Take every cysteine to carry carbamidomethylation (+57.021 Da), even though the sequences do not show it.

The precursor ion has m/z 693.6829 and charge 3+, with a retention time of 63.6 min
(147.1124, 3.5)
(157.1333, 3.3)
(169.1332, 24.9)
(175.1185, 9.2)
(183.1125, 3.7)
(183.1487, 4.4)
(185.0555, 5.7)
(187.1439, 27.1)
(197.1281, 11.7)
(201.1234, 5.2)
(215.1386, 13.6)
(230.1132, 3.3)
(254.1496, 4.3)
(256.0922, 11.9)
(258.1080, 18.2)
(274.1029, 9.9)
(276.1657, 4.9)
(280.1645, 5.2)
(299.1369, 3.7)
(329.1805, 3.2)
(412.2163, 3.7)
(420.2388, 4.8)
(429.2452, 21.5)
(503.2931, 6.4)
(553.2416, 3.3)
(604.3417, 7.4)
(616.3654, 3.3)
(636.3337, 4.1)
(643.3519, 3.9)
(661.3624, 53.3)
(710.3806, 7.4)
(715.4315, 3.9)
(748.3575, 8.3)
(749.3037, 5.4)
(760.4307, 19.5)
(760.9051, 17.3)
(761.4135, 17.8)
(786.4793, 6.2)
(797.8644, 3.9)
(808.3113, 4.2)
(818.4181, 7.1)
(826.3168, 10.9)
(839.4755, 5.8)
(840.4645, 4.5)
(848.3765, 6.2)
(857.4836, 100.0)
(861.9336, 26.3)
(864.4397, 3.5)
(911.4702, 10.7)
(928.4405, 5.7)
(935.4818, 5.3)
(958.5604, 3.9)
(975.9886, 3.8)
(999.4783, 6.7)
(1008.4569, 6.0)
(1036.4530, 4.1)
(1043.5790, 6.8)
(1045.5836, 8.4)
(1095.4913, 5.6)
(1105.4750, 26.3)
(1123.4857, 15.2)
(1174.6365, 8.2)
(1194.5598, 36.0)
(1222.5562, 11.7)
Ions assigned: no assignments
ID: unidentified
Measured neutral mass: 2078.027 Da

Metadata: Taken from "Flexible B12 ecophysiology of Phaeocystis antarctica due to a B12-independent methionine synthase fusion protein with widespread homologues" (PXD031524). The sample analysed here came from Phaeocystis antarctica. Digestion was done with trypsin. Instrument: Q Exactive.